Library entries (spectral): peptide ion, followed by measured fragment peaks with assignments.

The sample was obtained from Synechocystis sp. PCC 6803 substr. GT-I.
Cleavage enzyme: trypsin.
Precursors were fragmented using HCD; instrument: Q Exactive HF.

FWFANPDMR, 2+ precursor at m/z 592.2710
83.061	1	?
84.045	1	?
84.081	4	?
86.097	13	?
89.060	1	?
101.072	2	?
102.055	3	?
104.053	1	imm. M
120.081	55	imm. F
129.102	6	?
130.065	4	?
132.081	8	?
136.076	2	?
147.091	2	?
147.113	8	?
159.092	12	imm. W
169.076	1	?
169.098	1	?
170.060	2	?
175.087	73	?
175.119	9	y1
187.087	15	?
187.144	1	?
191.118	2	int. FA-CO
201.124	5	?
211.010	4	?
211.314	3	?
219.113	2	int. FA
226.155	6	?
230.129	16	?
244.166	33	?
258.124	15	?
261.139	2	?
289.133	7	y2-NH3
306.160	100	y2
315.203	8	?
333.156	4	int. FAN
334.155	44	b2
364.166	2	?
371.209	6	?
386.150	2	?
405.193	1	int. WFA
435.230	1	?
444.246	2	?
458.206	1	?
481.223	5	b3
499.268	4	?
501.212	7	y4-NH3
510.227	1	y8-NH3++
518.240	16	y4
556.287	3	?
560.828	1	?
583.324	2	?
583.818	2	?
615.255	3	y5-NH3
627.326	9	?
632.282	16	y5
685.390	5	?
703.319	36	y6
712.416	1	?
740.412	6	?
796.420	3	?
813.449	4	?
833.365	2	y7-NH3
841.453	1	?
850.388	96	y7
869.452	18	?
912.498	1	?
926.531	6	?
940.489	13	?
1036.466	4	y8
Reliability: 99%

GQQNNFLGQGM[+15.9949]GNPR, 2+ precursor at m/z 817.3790
124.374	8	?
126.136	8	?
139.351	8	?
155.918	10	?
157.435	8	?
179.649	9	?
186.087	46	b2
192.367	8	?
226.082	12	?
239.095	10	?
243.109	20	int. QN
272.172	54	y2
274.308	11	?
299.061	15	?
304.187	21	?
340.124	9	?
340.307	9	?
355.070	37	?
357.068	14	?
398.443	11	?
415.034	9	?
525.205	15	b5-NH3
570.249	9	?
583.294	16	y6-CH4SO
647.293	49	y6
679.266	11	?
768.373	21	y8-CH4SO
832.377	100	y8
881.465	11	?
945.454	64	y9
1028.528	12	y10-CH4SO
1092.523	20	y10
1122.355	11	?
1206.566	18	y11
1320.601	16	y12
1361.161	10	?
Reliability: 99%

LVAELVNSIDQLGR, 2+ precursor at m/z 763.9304
120.081	55	?
136.076	12	?
138.055	7	?
160.889	7	?
169.097	9	?
172.946	6	?
175.119	30	y1
185.165	55	a2
197.129	8	?
201.087	10	int. AE
210.026	28	?
213.160	56	b2
232.140	8	y2
260.212	6	?
284.196	7	b3
288.083	9	?
314.171	43	int. AEL
373.175	6	?
379.645	7	?
413.238	48	b4
473.283	12	y4
526.328	9	b5
588.313	9	y5
598.683	6	?
637.260	10	?
664.287	8	?
680.010	13	?
701.396	11	y6
710.381	13	?
714.284	7	?
754.935	9	?
788.427	26	y7
817.484	8	?
885.443	9	y8-NH3
902.470	100	y8
1001.538	72	y9
1029.554	22	?
1046.563	9	?
1114.621	41	y10
1175.532	10	?
1176.533	15	?
1243.669	16	y11
1314.704	57	y12
1338.821	8	?
Reliability: 99%